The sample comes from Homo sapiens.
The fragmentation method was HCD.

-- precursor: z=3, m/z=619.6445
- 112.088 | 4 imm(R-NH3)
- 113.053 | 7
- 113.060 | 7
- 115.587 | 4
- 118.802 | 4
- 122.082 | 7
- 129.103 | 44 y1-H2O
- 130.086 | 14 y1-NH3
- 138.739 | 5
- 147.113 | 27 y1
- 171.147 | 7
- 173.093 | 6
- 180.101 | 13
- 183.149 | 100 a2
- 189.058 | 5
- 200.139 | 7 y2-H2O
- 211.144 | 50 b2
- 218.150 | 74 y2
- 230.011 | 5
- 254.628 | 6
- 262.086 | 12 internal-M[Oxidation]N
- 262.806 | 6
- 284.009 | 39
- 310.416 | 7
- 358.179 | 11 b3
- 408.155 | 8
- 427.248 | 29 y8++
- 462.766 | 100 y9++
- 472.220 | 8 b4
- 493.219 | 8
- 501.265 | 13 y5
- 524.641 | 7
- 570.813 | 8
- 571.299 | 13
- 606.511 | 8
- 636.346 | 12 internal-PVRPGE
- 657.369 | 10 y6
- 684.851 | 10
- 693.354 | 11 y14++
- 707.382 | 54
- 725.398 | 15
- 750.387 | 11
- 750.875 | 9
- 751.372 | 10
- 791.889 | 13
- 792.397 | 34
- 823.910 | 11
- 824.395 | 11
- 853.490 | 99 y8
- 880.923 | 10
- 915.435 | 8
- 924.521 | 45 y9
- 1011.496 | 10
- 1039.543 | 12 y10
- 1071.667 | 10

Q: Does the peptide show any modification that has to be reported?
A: Yes. To report: oxidation on M3.

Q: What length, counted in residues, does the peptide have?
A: Number of residues: 18.

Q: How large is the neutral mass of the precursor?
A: M = (m/z − 1.00728) × 3 = 1855.912 Da.

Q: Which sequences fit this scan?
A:
1) PLM[Oxidation]NSGTTDAPVRPGEAK (99%)

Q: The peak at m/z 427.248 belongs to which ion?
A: The ion y8++ gives the peak at m/z 427.248; it corresponds to the last 8 residues (PVRPGEAK), charge 2+.